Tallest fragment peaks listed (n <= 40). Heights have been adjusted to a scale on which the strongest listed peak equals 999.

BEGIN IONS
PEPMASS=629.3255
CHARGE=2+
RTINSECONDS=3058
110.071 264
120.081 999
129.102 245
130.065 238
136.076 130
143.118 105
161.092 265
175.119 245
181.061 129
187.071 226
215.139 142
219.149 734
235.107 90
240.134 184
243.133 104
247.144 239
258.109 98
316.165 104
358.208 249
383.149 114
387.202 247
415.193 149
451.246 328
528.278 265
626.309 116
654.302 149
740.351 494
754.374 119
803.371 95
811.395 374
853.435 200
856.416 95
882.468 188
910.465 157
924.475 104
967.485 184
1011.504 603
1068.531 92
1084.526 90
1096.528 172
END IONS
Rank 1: FVSAIGGMHPNK
P(correct): 99%
Modifications: none
Theoretical neutral mass: 1256.6336 Da
Matched intensity: 52%
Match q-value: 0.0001
Protein match: SCARB2 protein (SCARB2, A6QQP4)
Annotated peaks:
358.208 y3 +PNK
626.309 y5 +MH
740.351 y7 +GG
853.435 y8 +I
924.475 y9 +A
1011.504 y10 +S
247.144 b2 +FV
129.102 y1-H2O
316.165 b3-H2O
387.202 b4-H2O
219.149 a2
383.149 internal GGMH
110.071 imm H
120.081 imm F

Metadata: The sample under study is from Bos taurus. Sample details: material: rod outer segment membranes. Protein digestion was performed with trypsin. Acquisition: HCD on Orbitrap Exploris 480.